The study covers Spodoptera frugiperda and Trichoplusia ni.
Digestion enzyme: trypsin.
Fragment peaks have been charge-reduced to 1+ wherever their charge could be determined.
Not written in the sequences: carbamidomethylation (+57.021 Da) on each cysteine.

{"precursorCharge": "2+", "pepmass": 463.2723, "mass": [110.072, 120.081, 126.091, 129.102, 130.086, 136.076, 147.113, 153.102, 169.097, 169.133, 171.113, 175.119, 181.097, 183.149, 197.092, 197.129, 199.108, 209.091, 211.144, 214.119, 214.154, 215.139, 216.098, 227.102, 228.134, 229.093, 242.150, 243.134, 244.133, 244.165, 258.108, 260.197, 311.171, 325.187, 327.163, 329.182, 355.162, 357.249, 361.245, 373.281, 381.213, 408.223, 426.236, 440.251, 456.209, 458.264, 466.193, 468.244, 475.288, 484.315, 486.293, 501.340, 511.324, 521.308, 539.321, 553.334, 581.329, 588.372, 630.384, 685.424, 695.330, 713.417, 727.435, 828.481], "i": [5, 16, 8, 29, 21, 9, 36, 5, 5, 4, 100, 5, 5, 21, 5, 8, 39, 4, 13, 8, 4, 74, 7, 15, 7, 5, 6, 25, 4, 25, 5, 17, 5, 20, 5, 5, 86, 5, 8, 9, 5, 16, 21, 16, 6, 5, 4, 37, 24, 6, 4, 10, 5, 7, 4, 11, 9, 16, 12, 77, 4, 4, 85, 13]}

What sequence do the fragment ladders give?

The precursor ion (m/z 463.2723, charge 2+) has a neutral mass of 924.530 Da.

Reading the y ions from the C-terminus, with water plus a proton (19.018) as the start:
y1 147.113: +128.095 = K
y2 260.197: +113.084 = L/I
y3 373.281: +113.084 = L/I
y4 501.340: +128.059 = Q
y5 630.384: +129.044 = E
y6 727.435: +97.051 = P
y7 828.481: +101.046 = T
Remaining mass between the last y ion and MH+: 97.06 = P

Peptide: PTPEQILK | calculated mass: 924.528 Da. The steps do not tell L from I, so the letters chosen there are not shown by the ladders.

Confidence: confident, 98%
Labelled peaks: y(1) = 147.113, y(2) = 260.197, y(3) = 373.281, y(4) = 501.340, y(5) = 630.384, y(6) = 727.435, y(7) = 828.481, b(2) = 199.108, y(1)-H2O = 129.102, y(1)-NH3 = 130.086, y(4)-NH3 = 484.315, b(2)-H2O = 181.097, a(2) = 171.113, int PEQ = 355.162, int TPEQ = 456.209, int PEQI = 468.244, int PEQIL = 581.329